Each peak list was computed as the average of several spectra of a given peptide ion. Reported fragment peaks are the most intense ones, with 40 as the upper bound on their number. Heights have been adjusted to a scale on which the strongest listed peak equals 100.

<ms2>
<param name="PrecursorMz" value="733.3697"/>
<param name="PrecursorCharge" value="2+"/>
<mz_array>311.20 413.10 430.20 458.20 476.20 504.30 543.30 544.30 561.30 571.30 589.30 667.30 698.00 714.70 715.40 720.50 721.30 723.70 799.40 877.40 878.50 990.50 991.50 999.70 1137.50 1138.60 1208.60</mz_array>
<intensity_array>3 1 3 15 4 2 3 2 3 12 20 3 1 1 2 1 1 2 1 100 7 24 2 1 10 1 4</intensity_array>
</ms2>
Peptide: EGAAFIPIYEAER
Match confidence: 0.99
Competing matches: nothing close
Mods: none
Chemical formula: C67H100N16O21
Theoretical neutral mass: 1464.7249 Da
Bond coverage: 6 of 12
From protein: Heat shock protein 70 homolog C57A7.12 (SPAC57A7.12, P87142)
Residues: 469-481
Organism: Schizosaccharomyces pombe
Order not shown by the fragments: E1-A3, P7-I8, E10-R13
Peak identities:
m/z 877.40: y7
m/z 990.50: y8
m/z 589.30: b6
m/z 458.20: b5-H2O
m/z 571.30: b6-H2O
m/z 1137.50: y9
m/z 878.50: y7 isotope
m/z 476.20: b5
m/z 1208.60: y10
m/z 430.20: y7-H2O 2+
m/z 561.30: a6
m/z 311.20: b4-H2O
m/z 667.30: y5
m/z 991.50: y8 isotope
m/z 504.30: y4
m/z 1138.60: y9 isotope
m/z 799.40: b8

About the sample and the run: The material is from Schizosaccharomyces pombe. Fragmentation = CID. Fragment masses are of low resolution, good to about 0.5 m/z.